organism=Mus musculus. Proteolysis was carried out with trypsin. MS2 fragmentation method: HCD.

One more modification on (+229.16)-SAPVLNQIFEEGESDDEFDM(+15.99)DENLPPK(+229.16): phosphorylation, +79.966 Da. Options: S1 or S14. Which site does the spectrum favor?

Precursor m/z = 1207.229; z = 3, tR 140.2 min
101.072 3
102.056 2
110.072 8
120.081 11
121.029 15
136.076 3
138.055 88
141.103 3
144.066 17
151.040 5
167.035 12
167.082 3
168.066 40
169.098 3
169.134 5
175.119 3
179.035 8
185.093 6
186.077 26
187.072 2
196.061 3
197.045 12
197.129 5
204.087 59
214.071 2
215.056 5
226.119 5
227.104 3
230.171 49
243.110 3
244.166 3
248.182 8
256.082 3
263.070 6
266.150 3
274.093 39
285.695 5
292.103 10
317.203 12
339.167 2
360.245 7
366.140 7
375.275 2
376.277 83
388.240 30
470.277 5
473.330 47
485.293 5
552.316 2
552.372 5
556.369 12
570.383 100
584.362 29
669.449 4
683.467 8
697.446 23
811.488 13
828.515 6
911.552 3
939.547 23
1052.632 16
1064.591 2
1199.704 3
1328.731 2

The ion evidence from b2 at 388.240, b4 at 584.362 and b5 at 697.446 matches a modified S14 and not a modification on S1. The modification is located at S14, i.e. (+229.16)-SAPVLNQIFEEGES(+79.97)DDEFDM(+15.99)DENLPPK(+229.16).

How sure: secure, 99%
Peak labels: 101.072 (immonium Q) | 102.056 (immonium E) | 120.081 (immonium F) | 141.103 (internal-AP-CO) | 169.098 (internal-AP) | 169.134 (internal-PV-CO) | 187.072 (internal-EG) | 197.129 (internal-PV) | 230.171 (whole tag) | 243.110 (internal-NQ) | 263.070 (internal-DM(+15.99)) | 285.695 (y3++) | 317.203 (b1) | 360.245 (a2) | 376.277 (y1) | 388.240 (b2) | 473.330 (y2) | 485.293 (b3) | 552.316 (internal-PVLNQ) | 552.372 (y3-H2O) | 556.369 (a4) | 570.383 (y3) | 584.362 (b4) | 669.449 (a5) | 683.467 (y4) | 697.446 (b5) | 811.488 (b6) | 911.552 (a7) | 939.547 (b7) | 1052.632 (b8) | 1199.704 (b9)